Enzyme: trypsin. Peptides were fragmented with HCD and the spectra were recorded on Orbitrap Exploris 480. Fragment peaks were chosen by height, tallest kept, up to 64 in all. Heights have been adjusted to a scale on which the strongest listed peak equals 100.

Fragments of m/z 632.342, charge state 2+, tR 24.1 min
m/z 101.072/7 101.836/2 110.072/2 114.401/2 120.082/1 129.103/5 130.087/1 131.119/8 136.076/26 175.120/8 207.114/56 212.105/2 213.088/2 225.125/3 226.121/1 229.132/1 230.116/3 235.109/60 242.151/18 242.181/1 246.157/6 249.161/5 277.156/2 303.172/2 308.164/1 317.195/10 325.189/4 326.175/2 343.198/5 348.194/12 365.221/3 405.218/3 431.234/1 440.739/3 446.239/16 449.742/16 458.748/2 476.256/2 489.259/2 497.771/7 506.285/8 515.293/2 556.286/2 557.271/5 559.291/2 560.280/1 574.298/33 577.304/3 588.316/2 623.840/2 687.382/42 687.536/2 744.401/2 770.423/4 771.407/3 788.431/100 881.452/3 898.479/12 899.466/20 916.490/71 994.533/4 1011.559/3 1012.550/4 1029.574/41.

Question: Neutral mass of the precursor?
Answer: Applying (m/z − 1.00728) × 2 yields 1262.669 Da.

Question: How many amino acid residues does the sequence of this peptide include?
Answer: 11 residues in total.

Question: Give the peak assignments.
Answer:
y1 175.120
y2 246.157
y3 317.195
y4 446.239
y5 574.298
y6 687.382
y7 788.431
y8 916.490
y8^2 458.748
y9 1029.574
y9^2 515.293
b2 235.109
b3 348.194
b4 476.256
b5 577.304
y2-NH3 229.132
y5-H2O 556.286
y5-NH3 557.271
y7-H2O 770.423
y7-NH3 771.407
y8-H2O 898.479
y8-NH3 899.466
y8-H2O^2 449.742
y9-H2O 1011.559
y9-NH3 1012.550
y9-H2O^2 506.285
b5-H2O 559.291
b5-NH3 560.280
a2 207.114
internal QT-H2O 212.105
internal QT 230.116
internal LQ 242.151
internal YL-CO 249.161
internal YL 277.156
internal LQT-H2O 325.189
internal LQT 343.198
internal YLQ 405.218
imm(Q) 101.072
imm(Y) 136.076

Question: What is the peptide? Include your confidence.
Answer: AYLQTLQEAAR
Confidence: 99%